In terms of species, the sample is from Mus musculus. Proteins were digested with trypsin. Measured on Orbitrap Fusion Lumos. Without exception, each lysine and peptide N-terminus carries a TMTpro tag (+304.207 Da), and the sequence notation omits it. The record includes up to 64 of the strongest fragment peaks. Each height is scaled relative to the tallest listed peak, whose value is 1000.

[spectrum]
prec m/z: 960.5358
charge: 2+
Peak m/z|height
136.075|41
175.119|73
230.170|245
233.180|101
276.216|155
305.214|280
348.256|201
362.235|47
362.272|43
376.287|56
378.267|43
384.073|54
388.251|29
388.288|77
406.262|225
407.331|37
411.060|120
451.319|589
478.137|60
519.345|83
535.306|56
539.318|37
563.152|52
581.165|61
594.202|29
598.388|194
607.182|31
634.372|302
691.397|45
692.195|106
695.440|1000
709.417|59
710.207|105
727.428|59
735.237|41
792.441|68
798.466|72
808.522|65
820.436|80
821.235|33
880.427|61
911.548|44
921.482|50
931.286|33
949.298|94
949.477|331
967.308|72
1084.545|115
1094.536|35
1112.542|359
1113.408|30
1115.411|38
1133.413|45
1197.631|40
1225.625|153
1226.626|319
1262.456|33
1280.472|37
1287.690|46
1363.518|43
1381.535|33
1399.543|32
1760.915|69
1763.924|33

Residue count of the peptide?
Length: 11 residues.

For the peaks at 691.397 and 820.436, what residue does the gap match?
Measured gap 129.039 versus residue mass 129.043: a match to glutamate (E).

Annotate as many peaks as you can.
mz,ion
451.32,y1 +K
598.39,y2 +F
695.44,y3 +P
808.52,y4 +I
406.26,b1 +T
519.35,b2 +I
634.37,b3 +D
691.40,b4 +G
820.44,b5 +E
949.48,b6 +E
1112.54,b7 +Y
1225.63,b8 +I
1094.54,b7-H2O
378.27,a1
792.44,a5
921.48,a6
1084.55,a7
1197.63,a8
136.08,Y immonium
305.21,tag ion

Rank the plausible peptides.
TIDGEEYIPFK
P(correct): 99%